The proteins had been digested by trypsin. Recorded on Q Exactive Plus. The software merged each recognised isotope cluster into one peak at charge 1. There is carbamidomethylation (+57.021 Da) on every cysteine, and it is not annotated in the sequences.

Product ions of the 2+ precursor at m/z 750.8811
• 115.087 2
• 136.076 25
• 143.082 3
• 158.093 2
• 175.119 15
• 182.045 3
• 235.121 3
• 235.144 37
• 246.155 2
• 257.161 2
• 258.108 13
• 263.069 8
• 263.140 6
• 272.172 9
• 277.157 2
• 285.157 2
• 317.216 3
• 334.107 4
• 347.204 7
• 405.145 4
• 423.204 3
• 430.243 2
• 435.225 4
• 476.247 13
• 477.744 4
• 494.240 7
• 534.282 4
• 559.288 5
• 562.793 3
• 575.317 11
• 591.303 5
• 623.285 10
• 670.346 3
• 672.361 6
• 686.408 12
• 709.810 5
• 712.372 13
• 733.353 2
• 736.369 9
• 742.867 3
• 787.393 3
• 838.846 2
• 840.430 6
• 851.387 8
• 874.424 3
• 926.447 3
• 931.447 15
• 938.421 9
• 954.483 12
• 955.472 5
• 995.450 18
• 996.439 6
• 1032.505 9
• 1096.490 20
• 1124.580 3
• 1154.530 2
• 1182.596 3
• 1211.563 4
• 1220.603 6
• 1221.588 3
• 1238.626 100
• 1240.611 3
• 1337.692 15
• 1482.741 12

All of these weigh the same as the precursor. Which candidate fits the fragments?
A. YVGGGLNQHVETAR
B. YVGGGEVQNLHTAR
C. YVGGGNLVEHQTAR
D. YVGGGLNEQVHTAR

Choice A, YVGGGLNQHVETAR. The b and y ions that match come to 17 for A, 10 for B, 11 for C and 13 for D.

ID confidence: 99%
Fragment assignments: 136.076 -> immonium Y, 158.093 -> y1-NH3, 175.119 -> y1, 235.144 -> a2, 246.155 -> y2, 263.140 -> b2, 285.157 -> int. GLN, 347.204 -> y3, 476.247 -> y4, 477.744 -> y8++, 534.282 -> y9++, 562.793 -> y10++, 575.317 -> y5, 591.303 -> y11++, 712.372 -> y6, 840.430 -> y7, 926.447 -> b9, 954.483 -> y8, 1124.580 -> y10, 1220.603 -> y12-H2O, 1221.588 -> y12-NH3, 1238.626 -> y12, 1337.692 -> y13